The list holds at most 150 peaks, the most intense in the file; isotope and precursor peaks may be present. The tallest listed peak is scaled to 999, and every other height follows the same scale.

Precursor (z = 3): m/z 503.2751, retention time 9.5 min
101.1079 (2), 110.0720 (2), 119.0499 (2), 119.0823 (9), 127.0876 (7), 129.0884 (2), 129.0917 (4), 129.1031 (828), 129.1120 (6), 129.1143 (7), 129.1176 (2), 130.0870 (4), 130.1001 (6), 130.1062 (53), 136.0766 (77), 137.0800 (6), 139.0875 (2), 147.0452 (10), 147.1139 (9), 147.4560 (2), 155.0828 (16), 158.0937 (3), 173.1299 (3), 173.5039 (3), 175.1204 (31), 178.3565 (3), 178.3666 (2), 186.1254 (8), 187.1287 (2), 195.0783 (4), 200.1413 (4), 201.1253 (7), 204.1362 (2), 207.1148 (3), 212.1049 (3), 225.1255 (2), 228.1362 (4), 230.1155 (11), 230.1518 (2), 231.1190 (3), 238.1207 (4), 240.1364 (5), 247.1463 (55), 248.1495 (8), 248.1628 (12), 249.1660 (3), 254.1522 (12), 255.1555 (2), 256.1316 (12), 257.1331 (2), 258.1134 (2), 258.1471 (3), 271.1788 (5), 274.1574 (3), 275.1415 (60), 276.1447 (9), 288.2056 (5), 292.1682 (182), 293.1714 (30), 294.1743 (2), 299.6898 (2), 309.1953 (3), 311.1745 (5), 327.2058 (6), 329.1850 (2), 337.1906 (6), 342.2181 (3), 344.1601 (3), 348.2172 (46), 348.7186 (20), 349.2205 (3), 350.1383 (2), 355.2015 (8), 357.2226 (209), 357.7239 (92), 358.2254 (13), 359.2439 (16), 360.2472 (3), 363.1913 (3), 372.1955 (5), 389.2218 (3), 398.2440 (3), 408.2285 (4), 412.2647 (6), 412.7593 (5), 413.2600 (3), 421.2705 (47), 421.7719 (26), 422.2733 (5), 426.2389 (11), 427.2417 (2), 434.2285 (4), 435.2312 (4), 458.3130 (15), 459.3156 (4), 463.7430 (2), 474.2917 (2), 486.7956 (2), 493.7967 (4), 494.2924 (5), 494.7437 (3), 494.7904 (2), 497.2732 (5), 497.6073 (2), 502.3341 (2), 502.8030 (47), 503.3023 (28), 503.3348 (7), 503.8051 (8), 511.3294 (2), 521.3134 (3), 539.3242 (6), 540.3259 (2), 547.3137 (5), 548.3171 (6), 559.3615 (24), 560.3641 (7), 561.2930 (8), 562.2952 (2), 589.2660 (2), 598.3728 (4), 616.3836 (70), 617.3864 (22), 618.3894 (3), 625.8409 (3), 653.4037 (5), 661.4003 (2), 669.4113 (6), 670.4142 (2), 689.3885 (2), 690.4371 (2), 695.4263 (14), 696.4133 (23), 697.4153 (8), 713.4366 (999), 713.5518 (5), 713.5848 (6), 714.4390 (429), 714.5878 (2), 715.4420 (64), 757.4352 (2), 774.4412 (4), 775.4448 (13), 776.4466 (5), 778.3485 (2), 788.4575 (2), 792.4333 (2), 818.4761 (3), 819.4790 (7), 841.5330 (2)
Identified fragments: 101.1079: immonium K | 129.1031: y1-H2O | 130.0870: y1-NH3 | 136.0766: immonium Y | 137.0800: immonium Y M+1 | 147.1139: y1 | 230.1518: a2 | 240.1364: b2-H2O | 258.1471: b2 | 363.1913: y3 | 486.7956: y9 2+ | 497.2732: prec-H2O 3+ | 497.6073: prec-H2O 3+ M+1 | 561.2930: y5 | 562.2952: y5 M+1 | 589.2660: b5-H2O | 625.8409: y11 2+ | 689.3885: y6 | 788.4575: y7
Assignment: EKYDAIVKPTTDK
Reliability: about even

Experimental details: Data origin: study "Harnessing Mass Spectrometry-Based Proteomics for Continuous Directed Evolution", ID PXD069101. Taxon: Saccharomyces cerevisiae. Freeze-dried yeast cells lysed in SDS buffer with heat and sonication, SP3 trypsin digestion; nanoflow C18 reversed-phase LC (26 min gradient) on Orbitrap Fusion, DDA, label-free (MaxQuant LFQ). The sample: method: nano C18 LC, Orbitrap Fusion DDA, label-free. Protein digestion was performed with trypsin. Fragmentation type: HCD.